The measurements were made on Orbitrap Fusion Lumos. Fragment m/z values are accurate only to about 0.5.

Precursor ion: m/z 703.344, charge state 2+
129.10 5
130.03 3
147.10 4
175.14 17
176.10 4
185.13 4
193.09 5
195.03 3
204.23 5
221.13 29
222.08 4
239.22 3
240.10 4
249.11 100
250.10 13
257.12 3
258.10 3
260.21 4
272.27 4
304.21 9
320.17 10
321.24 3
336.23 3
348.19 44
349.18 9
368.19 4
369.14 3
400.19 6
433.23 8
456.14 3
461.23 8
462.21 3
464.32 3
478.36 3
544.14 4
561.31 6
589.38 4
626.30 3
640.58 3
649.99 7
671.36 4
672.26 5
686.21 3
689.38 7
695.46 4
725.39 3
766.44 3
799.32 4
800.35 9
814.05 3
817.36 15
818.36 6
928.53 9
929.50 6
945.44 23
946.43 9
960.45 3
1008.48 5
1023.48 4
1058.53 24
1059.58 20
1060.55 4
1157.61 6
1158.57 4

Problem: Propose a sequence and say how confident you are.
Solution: [-17.0265]-QHVLQQQQEER (confidence 0.99)

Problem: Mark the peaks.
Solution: [(175.14, "y1"), (221.13, "a2"), (249.11, "b2"), (304.21, "y2"), (320.17, "a3"), (348.19, "b3"), (461.23, "b4"), (462.21, "b4 13C"), (561.31, "y4"), (589.38, "b5"), (671.36, "y5-18"), (672.26, "y5-17"), (799.32, "y6-18"), (800.35, "y6-17"), (817.36, "y6"), (818.36, "y6 13C"), (945.44, "y7"), (946.43, "y7 13C"), (1058.53, "y8"), (1059.58, "y8 13C"), (1157.61, "y9"), (1158.57, "y9 13C")]

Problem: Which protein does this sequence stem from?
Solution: Protein bassoon (Bsn, O88737), residues 2432 to 2442.

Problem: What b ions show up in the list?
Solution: b2, b3, b4 and b5.

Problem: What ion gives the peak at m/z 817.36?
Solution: That's y6 at m/z 817.36, in other words the last 6 residues (QQQEER), charge 1+.